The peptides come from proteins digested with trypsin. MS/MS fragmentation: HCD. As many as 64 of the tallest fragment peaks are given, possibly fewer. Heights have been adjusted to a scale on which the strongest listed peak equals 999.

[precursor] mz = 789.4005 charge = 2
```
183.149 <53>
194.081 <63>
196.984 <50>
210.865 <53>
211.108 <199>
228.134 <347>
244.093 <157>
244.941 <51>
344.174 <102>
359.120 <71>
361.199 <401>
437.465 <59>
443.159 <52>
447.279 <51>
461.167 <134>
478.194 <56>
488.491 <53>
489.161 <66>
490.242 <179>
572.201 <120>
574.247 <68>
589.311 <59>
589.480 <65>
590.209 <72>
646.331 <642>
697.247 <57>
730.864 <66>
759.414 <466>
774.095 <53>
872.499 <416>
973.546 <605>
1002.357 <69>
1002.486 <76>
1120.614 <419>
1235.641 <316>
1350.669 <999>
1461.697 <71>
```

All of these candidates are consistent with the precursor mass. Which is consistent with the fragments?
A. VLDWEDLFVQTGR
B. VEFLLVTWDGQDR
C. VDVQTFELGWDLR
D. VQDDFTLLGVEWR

Best fit: D

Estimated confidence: 99%
Peaks accounted for: 211.108 is b2-NH3, 228.134 is b2, 244.093 is internal QD, 344.174 is y2-NH3, 359.120 is internal QDD, 361.199 is y2, 490.242 is y3, 589.311 is y4, 646.331 is y5, 730.864 is y12-H2O^2+, 759.414 is y6, 872.499 is y7, 973.546 is y8, 1120.614 is y9, 1235.641 is y10, 1350.669 is y11, 1461.697 is y12-NH3